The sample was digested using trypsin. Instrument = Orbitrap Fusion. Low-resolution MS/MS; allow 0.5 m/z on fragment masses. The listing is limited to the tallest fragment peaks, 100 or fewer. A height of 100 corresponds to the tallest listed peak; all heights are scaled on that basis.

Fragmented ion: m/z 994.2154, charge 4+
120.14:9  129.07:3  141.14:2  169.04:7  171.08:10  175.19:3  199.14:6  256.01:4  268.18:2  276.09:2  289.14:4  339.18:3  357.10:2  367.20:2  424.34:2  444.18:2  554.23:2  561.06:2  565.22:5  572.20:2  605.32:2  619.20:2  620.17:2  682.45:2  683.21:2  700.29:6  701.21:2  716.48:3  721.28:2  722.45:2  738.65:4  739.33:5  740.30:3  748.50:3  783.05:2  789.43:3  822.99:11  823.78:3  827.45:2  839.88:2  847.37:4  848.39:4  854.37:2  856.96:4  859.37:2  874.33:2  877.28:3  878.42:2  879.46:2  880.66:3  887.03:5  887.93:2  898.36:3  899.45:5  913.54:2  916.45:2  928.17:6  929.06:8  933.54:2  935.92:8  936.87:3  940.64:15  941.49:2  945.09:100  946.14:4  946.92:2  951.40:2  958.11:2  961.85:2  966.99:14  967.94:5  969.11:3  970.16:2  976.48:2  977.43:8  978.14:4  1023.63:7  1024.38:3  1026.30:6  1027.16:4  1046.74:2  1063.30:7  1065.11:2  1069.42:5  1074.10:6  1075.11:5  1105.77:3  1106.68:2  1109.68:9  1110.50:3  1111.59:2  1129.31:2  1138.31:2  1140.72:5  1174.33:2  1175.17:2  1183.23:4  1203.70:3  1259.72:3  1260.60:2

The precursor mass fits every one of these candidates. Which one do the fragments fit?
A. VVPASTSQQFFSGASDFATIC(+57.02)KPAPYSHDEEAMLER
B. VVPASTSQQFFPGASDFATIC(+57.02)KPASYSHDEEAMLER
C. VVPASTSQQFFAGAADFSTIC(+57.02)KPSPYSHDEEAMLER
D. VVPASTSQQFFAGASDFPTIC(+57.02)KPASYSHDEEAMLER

VVPASTSQQFFSGASDFATIC(+57.02)KPAPYSHDEEAMLER, option A. How many b and y ions does each candidate match? 31 for A, 20 for B, 20 for C and 19 for D.

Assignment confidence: 0.99
Labelled peaks:
imm(F) 120.14
a2 171.08
y1 175.19
b2 199.14
y6 748.50
y14^2 822.99
y7 877.28
y7 13C 878.42
b9 898.36
y16^2 966.99
y18^2 1074.10
y19^2 1109.68
y20^2 1183.23